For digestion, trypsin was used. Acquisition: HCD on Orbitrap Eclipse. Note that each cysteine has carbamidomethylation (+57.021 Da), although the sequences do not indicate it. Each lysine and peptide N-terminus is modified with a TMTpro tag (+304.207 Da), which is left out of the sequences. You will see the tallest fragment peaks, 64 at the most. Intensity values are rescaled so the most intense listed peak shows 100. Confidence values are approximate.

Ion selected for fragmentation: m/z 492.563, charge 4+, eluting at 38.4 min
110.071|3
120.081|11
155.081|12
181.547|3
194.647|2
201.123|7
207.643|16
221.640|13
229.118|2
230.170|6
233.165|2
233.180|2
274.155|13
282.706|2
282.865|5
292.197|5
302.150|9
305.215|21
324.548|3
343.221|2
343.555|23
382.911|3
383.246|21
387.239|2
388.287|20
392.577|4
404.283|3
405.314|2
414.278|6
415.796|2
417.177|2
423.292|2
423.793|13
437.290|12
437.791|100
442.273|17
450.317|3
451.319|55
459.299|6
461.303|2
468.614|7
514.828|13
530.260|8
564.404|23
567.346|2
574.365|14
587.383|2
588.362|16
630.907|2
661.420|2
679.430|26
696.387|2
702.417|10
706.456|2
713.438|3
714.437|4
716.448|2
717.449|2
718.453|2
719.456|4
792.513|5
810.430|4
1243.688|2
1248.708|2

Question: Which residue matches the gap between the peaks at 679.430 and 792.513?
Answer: That is a gap of 113.083, so it matches leucine or isoleucine (L/I) (residue mass 113.084).

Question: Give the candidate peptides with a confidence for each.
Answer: HKPGFLDLK
P(correct): 99%

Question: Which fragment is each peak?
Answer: b2^2 (437.791), y1 (451.319), y3 (679.430), b4^3 (343.555), y2 (564.404), whole tag (305.215), b1 (442.273), b5^2 (588.362), b4^2 (514.828), b1^2 (221.640), int(PG) (155.081), imm(F) (120.081), b7^2 (702.417), int(PGF) (302.150), int(PGFLD) (530.260), int(LD-CO) (201.123), b7^3 (468.614), a1 (414.278), y4 (792.513), b2^3 (292.197), b5^3 (392.577), imm(H) (110.071), b3^3 (324.548), y3-H2O (661.420), int(LD) (229.118), y2^2 (282.706), int(KPG) (587.383)

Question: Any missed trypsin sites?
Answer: It has none.

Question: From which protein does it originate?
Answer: Talin-2 (Tln2, Q71LX4), residues 257 to 265.